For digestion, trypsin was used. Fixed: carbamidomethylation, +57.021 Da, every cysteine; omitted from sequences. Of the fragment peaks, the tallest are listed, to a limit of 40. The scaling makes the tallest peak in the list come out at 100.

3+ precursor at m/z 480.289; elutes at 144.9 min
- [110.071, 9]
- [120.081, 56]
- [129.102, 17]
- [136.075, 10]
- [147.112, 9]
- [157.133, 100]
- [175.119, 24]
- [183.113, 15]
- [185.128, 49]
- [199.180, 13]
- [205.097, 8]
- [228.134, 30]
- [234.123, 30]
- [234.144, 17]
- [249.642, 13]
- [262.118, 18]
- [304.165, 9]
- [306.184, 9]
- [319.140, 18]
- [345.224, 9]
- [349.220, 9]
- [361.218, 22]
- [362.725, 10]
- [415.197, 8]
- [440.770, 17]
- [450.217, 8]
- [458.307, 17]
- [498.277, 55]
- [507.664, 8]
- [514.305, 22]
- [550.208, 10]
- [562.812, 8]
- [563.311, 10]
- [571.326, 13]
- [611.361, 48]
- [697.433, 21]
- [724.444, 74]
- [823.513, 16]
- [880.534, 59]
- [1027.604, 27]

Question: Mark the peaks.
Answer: 175.12 -> y1 | 514.31 -> y4 | 611.36 -> y5 | 306.18 -> y5²⁺ | 724.44 -> y6 | 362.73 -> y6²⁺ | 880.53 -> y7 | 440.77 -> y7²⁺ | 571.33 -> y10²⁺ | 185.13 -> b2 | 562.81 -> y10-NH3²⁺ | 157.13 -> a2 | 205.10 -> int GF | 262.12 -> int GFG | 120.08 -> immonium F | 563.31 -> y10-NH3²⁺ M+1

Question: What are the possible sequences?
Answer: ALIGFGRLPEPLR
Confidence: 98%
Alternative assignments: none found

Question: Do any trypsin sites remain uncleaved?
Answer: Missed after R7; count 1.

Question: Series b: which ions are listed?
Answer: b2.